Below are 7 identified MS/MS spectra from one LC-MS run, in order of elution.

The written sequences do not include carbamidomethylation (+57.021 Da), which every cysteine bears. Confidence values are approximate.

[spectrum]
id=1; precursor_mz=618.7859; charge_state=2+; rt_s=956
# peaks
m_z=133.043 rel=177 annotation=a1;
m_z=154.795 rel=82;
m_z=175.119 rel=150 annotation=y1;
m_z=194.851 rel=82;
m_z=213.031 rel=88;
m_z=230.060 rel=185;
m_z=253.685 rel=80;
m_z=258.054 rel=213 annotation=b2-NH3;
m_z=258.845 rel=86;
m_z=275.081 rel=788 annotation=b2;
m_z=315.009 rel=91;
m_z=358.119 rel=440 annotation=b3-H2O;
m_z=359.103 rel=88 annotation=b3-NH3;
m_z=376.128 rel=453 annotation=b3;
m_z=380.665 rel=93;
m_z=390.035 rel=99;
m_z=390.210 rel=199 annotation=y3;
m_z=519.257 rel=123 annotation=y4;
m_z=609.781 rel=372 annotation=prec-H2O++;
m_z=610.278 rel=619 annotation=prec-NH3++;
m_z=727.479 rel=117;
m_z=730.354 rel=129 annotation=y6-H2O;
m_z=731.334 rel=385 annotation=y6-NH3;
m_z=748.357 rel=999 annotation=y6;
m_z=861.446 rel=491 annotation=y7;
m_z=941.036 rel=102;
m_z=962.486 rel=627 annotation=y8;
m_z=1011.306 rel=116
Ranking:
* CNTLQTETNR (0.99)
Error: +0.6 ppm

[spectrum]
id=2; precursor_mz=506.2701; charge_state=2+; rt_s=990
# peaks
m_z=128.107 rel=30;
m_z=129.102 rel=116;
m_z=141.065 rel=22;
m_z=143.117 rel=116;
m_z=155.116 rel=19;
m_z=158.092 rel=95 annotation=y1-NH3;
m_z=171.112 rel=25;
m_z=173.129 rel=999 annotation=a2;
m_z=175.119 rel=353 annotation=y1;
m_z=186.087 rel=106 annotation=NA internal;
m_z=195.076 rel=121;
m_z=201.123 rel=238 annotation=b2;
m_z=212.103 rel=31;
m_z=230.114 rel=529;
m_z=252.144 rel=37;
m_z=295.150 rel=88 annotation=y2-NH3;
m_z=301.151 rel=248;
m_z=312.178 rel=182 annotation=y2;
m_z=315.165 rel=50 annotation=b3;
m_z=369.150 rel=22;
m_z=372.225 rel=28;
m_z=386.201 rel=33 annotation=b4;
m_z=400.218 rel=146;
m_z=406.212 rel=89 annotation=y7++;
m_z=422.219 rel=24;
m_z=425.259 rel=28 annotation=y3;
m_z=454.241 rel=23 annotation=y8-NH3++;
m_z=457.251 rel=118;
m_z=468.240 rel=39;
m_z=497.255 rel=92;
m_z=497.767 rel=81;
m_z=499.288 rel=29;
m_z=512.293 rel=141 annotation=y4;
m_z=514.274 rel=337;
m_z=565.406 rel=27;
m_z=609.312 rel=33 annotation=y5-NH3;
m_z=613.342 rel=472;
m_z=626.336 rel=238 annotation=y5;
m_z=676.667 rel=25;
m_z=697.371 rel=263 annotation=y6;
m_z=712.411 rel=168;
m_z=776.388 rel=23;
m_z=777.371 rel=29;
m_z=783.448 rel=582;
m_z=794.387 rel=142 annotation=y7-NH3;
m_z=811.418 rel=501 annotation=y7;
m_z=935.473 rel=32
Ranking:
* SLNANSIHR (0.99)
Error: -0.1 ppm
Probable co-eluting peptide: TQAVVGPNAR, charge 2, m/z 506.78; its peaks: b2 230.114, b3 301.151, b4 400.218, y4 457.251, b5 499.288, y5 514.274, y6 613.342, y7 712.411, y8 783.448

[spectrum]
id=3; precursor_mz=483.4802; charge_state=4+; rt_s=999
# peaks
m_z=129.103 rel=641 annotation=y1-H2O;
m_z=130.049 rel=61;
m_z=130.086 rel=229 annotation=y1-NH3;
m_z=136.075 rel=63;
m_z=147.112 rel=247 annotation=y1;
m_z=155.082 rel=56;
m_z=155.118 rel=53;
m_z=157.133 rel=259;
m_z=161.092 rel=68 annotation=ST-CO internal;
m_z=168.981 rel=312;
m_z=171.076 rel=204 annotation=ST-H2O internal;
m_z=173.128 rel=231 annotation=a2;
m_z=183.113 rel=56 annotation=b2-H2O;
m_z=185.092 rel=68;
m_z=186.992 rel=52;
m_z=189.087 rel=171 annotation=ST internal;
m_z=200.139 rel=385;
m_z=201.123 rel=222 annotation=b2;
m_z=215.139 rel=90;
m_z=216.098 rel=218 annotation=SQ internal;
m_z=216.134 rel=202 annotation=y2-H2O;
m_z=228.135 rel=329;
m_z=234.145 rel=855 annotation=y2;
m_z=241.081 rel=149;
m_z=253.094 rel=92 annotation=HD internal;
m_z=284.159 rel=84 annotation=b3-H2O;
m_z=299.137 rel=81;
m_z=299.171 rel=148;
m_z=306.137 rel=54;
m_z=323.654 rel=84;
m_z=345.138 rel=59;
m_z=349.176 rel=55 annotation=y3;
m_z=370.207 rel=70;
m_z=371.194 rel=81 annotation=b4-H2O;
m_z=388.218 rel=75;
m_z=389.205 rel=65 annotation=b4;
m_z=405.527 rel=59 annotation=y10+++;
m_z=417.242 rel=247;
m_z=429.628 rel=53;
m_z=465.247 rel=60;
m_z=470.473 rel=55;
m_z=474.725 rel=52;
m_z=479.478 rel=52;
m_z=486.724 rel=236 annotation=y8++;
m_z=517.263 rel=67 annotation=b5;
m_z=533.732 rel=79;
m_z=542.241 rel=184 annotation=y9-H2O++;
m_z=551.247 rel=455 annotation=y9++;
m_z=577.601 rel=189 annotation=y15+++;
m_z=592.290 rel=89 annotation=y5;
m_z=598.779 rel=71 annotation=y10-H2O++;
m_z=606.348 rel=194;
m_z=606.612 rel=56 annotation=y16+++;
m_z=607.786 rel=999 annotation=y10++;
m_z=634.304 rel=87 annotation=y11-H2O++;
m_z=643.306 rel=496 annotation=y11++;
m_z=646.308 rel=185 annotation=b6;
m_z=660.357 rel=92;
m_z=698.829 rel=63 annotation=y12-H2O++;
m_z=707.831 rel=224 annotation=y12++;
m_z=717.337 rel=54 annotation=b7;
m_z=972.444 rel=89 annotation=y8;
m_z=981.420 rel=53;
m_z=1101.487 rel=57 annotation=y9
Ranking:
* LSTSQEALENEHDKDSK (0.99)
Error: +0.1 ppm

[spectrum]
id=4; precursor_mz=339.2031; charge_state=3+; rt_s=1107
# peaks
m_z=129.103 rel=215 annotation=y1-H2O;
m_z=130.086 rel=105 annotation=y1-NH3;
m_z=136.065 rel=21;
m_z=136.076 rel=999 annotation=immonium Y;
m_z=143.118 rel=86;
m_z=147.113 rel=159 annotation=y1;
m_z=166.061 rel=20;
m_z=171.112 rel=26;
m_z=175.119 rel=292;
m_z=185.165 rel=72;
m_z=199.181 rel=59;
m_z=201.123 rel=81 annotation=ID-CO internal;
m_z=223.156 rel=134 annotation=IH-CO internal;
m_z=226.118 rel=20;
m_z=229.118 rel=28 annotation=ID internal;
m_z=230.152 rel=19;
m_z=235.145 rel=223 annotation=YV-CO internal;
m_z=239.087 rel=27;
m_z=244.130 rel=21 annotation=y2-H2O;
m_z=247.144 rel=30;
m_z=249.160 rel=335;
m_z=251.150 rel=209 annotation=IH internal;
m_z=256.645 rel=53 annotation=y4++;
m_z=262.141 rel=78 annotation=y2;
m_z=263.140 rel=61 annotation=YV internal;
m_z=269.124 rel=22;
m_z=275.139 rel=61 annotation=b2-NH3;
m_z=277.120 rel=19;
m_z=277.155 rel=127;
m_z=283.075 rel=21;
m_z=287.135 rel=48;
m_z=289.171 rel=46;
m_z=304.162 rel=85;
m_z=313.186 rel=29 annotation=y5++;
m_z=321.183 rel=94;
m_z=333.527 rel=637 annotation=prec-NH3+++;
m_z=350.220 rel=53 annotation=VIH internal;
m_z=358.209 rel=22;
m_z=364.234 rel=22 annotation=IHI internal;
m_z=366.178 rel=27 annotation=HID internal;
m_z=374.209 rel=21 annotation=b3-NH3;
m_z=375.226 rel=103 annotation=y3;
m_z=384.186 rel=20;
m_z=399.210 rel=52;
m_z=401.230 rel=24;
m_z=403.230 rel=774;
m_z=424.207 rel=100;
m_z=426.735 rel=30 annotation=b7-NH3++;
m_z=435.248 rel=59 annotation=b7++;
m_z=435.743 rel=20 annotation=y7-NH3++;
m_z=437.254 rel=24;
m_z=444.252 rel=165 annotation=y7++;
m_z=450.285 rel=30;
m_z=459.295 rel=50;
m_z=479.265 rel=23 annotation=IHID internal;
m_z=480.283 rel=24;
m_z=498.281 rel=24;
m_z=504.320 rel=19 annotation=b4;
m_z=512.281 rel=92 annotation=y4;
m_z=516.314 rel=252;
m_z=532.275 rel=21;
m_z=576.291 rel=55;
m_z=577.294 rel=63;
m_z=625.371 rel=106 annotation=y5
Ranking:
* KYVIHIDK (0.99)
Error: +1.2 ppm

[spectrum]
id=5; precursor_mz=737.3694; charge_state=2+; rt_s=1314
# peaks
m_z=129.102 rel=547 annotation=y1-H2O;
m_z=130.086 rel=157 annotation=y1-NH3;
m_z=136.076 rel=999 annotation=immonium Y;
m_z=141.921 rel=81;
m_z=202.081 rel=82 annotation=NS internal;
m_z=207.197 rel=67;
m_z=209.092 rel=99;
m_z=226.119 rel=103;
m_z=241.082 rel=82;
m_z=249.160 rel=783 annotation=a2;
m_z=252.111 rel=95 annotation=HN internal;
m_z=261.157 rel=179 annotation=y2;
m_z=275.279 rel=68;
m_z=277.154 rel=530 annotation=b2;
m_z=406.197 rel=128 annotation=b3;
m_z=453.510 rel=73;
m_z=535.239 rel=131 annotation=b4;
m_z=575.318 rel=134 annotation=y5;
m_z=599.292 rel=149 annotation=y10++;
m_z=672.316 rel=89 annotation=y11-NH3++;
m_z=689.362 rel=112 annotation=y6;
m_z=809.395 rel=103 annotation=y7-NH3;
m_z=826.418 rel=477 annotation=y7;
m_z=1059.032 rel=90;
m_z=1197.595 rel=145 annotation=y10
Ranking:
* LYEEIHNSNLNK (0.99)
Error: -1.2 ppm

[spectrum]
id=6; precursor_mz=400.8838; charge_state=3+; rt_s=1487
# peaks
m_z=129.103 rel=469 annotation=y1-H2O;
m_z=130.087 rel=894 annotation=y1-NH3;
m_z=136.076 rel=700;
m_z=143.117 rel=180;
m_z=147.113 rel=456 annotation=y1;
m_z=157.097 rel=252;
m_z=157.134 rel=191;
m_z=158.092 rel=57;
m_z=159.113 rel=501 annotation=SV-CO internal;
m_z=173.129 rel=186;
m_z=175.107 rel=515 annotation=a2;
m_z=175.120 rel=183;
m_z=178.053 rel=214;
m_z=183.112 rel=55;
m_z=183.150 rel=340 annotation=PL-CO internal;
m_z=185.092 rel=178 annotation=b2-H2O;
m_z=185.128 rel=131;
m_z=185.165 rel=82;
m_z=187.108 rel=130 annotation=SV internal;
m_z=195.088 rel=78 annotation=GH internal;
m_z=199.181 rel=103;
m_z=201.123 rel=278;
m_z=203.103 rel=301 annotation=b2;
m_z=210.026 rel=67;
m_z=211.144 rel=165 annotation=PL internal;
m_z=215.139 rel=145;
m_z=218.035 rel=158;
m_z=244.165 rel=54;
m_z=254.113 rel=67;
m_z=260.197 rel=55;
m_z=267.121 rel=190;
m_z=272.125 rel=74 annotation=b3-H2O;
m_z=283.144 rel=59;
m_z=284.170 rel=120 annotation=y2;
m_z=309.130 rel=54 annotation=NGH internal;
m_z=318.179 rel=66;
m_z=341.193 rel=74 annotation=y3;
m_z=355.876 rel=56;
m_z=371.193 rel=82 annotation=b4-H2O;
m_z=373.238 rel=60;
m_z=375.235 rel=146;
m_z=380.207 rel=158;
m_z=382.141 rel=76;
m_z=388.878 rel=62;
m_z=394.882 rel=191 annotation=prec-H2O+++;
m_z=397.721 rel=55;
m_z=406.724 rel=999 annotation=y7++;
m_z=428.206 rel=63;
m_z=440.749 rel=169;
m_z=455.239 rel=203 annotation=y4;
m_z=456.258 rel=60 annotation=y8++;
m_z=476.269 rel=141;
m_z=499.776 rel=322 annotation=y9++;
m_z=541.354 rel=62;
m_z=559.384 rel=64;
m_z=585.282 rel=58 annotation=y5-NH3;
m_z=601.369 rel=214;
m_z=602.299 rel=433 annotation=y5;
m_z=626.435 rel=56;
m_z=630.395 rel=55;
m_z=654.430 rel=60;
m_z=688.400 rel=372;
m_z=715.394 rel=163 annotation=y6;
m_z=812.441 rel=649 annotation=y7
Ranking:
* TTSVPLFNGHK (0.99)
Error: -0.3 ppm

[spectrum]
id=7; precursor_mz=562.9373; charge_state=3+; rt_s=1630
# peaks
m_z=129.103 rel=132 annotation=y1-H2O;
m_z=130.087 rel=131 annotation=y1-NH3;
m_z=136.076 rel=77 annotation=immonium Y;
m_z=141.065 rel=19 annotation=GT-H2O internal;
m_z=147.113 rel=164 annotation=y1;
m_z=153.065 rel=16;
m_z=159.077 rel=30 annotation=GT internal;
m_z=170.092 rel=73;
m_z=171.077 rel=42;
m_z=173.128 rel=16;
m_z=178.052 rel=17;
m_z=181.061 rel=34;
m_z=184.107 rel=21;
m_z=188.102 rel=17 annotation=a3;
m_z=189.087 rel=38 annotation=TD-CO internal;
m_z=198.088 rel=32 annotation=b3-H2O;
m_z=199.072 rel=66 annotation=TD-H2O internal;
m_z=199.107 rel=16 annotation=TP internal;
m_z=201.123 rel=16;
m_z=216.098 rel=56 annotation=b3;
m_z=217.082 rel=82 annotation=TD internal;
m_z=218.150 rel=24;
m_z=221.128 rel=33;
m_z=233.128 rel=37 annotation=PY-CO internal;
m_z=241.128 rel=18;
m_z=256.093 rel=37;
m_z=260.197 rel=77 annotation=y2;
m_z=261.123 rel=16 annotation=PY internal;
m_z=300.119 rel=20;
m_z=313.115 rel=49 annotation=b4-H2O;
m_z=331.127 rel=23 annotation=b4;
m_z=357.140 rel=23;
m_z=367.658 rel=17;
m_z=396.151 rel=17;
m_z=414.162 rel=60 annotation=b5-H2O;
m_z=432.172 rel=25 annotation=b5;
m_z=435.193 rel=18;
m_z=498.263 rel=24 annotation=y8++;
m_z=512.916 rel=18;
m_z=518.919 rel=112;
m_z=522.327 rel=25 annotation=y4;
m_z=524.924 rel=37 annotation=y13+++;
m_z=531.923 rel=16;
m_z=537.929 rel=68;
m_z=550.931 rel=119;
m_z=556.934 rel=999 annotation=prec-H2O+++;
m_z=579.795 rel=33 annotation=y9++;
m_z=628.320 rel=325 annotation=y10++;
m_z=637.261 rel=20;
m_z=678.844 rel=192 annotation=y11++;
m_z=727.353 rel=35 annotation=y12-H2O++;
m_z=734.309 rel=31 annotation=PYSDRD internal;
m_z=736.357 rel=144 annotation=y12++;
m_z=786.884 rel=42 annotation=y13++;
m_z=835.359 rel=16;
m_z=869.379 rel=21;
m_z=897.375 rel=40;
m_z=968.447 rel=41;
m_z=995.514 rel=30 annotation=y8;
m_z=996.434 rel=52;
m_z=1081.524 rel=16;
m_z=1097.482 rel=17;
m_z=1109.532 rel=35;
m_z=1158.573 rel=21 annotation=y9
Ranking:
* GGTDTPYSDRDYVLK (0.99)
Error: +0.2 ppm

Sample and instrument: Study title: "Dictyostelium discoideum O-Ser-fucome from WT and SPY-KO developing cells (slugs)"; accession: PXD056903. The sample material stems from Dictyostelium discoideum. O-fucosylated proteins of Dictyostelium discoideum slugs were captured by immunoprecipitation with anti-O-Ser-fucose antibodies. Wild-type AX3 was compared with a spy knockout lacking the O-fucosyltransferase, using three biological replicates with three technical replicates each. Anti-FOS antibody bead immunoprecipitation from CHAPS lysate, elution with methylfucoside in urea, reduction, alkylation, LysC/trypsin digestion, C18 cleanup; nanoLC 75 min gradient, Q Exactive Plus, stepped HCD, top 20. Recorded for this sample: strain: AX3; genotype: wild type; treatment: immunoprecipitation with anti-O-Ser-fucose antibody; extract: anti-FOS immunoprecipitate. Digestion: trypsin. Fragmentation by HCD; spectra measured on Q Exactive Plus.